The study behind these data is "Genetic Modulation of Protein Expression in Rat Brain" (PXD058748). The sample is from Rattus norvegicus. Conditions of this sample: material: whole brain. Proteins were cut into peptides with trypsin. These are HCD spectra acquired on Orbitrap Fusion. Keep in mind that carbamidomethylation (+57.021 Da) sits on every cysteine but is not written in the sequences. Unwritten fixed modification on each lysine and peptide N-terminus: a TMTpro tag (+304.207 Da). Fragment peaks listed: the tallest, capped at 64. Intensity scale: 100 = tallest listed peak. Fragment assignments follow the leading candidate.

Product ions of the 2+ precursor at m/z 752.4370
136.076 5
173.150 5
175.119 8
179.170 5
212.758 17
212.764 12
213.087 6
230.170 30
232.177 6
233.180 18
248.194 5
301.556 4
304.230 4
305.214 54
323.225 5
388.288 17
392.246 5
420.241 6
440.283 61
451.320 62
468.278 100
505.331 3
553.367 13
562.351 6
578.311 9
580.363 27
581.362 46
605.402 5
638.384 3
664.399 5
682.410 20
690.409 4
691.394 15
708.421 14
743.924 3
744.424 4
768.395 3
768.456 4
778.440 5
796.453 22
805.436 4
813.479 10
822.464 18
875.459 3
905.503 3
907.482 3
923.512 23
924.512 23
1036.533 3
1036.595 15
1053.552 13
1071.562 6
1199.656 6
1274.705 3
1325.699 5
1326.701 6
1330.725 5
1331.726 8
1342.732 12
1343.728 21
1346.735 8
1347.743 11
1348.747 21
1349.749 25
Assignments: y1 451.32, y2 580.36, y3 708.42, y4 822.46, y5 923.51, y6 1036.60, b1 468.28, b2 581.36, b3 682.41, b4 796.45, b5 924.51, b6 1053.55, y2-H2O 562.35, y3-H2O 690.41, y3-NH3 691.39, y4-NH3 805.44, y5-H2O 905.50, b3-H2O 664.40, b4-H2O 778.44, b5-NH3 907.48, b6-NH3 1036.53, a1 440.28, a2 553.37, a4 768.46, precursor-NH3²⁺ 743.92, Imm-Y 136.08, intact tag 305.21, precursor-NH3²⁺ M+1 744.42
Proposed sequence: YITNQEK
Est. probability: 0.60
Runners-up: IYTNQEK, probability 0.15; anything else, probability 0.25
Observed mass: 1502.859 Da